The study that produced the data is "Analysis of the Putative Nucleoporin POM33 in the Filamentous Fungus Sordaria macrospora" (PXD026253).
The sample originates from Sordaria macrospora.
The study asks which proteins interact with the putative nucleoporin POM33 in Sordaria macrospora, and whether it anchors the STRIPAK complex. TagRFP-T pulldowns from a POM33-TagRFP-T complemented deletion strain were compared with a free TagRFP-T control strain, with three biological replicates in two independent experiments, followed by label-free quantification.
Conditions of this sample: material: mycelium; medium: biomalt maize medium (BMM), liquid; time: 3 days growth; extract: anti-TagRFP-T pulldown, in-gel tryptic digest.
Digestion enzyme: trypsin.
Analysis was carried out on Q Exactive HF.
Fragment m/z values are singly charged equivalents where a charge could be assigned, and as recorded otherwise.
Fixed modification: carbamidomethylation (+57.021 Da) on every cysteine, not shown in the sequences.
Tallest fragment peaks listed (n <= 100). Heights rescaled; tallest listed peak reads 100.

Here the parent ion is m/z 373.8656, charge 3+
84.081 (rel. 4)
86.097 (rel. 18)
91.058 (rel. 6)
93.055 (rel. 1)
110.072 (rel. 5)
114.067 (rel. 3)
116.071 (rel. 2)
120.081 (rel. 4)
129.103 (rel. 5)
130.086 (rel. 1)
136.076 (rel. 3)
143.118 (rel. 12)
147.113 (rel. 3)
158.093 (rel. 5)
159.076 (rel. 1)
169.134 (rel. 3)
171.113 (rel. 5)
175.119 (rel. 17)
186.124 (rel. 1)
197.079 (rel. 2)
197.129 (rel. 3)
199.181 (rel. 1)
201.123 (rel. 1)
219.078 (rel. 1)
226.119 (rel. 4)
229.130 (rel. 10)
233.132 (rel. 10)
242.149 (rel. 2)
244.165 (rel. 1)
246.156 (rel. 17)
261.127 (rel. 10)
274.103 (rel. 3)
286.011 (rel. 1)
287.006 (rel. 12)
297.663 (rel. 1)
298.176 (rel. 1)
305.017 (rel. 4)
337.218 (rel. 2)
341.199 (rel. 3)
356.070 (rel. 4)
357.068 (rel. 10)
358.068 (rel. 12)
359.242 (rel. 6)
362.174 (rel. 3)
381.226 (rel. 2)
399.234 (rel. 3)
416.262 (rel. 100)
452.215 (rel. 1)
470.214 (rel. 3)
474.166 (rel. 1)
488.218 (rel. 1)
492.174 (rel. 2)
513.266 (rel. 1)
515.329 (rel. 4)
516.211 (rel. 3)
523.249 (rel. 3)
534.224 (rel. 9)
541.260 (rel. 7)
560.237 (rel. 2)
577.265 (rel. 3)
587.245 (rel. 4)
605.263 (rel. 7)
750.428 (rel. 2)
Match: M(+15.99)LTGDAVGIAR (secure, 99%)
Mods: oxidation on M1 | Molecular formula: C46H82N14O16S | Calculated mass: 1118.5754 Da | Share of listed intensity explained: 69% | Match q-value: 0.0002 | Protein: Plasma membrane ATPase (SMACR_02399, A0A8S8ZI81) | Organism: Sordaria macrospora
Peak labels: y4 416.262; imm(L/I) 86.097; y2 246.156; y1 175.119; internal AV-CO 143.118; b2 261.127; a2 233.132; y2-NH3 229.130; b5 534.224; b6-CH4SO 541.260; b6 605.263; y3 359.242; y1-NH3 158.093; internal AV 171.113; b6-H2O 587.245; y5 515.329; internal TGD 274.103; a6 577.265; b3 362.174; b2-CH4SO 197.129; y4-NH3 399.234; b5-H2O 516.211; internal GIA 242.149; internal TG 159.076; b3-CH4SO 298.176